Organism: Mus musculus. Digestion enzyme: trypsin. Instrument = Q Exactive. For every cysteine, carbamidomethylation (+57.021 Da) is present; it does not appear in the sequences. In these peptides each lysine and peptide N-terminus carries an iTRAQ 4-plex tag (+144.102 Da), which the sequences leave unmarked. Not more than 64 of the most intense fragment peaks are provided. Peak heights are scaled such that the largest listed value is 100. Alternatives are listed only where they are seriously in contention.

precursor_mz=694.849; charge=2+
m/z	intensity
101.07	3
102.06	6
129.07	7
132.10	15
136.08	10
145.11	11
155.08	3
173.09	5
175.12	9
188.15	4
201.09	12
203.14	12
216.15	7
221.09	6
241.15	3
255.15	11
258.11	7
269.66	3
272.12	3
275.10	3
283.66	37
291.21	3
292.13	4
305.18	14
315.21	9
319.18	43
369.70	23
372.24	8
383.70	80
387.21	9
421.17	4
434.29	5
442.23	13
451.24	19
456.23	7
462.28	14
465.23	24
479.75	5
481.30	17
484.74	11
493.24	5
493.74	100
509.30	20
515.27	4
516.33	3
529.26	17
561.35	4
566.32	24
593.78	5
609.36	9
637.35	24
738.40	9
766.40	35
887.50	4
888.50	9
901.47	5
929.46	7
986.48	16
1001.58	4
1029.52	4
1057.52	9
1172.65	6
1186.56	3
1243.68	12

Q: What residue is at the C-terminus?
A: Leucine or isoleucine (L/I)

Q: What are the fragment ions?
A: y1 +L = 132.10; y2 +A = 203.14; b2 +IG = 315.21; b3 +G = 372.24; b4 +H = 509.30; b5 +G = 566.32; b6 +A = 637.35; b6(2+) = 319.18; b7 +E = 766.40; b7(2+) = 383.70; b8 +Y = 929.46; b8(2+) = 465.23; b9 +G = 986.48; b9(2+) = 493.74; b10 +A = 1057.52; b10(2+) = 529.26; b11 +E = 1186.56; b11(2+) = 593.78; y5-18 = 442.23; b8-18(2+) = 456.23; b9-18(2+) = 484.74; a4 = 481.30; a6 = 609.36; a7 = 738.40; a8 = 901.47; a10 = 1029.52; int(GA-28) = 101.07; int(GA) = 129.07; int(AE-28) = 173.09; int(AE) = 201.09; int(YG) = 221.09; int(GAE) = 258.11; int(AEA) = 272.12; int(YGA) = 292.13; int(GAEY) = 421.17; E immonium = 102.06; Y immonium = 136.08; intact tag = 145.11

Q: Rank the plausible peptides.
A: IGGHGAEYGAEAL 99%

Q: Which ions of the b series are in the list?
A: b2, b3, b4, b5, b6, b7, b8, b9, b10 and b11.

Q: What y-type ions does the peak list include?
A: y1 and y2.